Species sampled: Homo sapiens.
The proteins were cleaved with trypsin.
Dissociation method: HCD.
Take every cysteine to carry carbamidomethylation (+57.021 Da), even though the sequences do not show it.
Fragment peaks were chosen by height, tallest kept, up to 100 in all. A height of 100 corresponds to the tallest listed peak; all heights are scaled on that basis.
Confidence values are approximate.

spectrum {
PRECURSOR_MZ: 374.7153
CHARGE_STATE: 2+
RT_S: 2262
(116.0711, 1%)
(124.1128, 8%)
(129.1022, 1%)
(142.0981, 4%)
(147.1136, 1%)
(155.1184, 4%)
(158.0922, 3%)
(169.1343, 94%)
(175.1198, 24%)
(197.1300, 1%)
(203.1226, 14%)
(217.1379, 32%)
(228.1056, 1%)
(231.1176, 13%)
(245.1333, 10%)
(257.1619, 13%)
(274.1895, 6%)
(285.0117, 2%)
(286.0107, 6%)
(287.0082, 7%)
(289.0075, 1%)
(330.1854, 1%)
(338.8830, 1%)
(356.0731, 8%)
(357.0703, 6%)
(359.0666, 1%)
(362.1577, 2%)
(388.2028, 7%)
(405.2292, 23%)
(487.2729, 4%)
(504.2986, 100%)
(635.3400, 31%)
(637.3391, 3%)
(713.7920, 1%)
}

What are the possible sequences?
{"LMVMVR": "secure, 99%"}

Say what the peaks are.
158.0922 -> y1-17 | 175.1198 -> y1 | 203.1226 -> int. MV-28 | 217.1379 -> a2 | 231.1176 -> int. MV | 245.1333 -> b2 | 257.1619 -> y2-17 | 274.1895 -> y2 | 330.1854 -> int. VMV | 362.1577 -> int. MVM | 388.2028 -> y3-17 | 405.2292 -> y3 | 487.2729 -> y4-17 | 504.2986 -> y4 | 635.3400 -> y5

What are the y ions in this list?
y1, y2, y3, y4 and y5.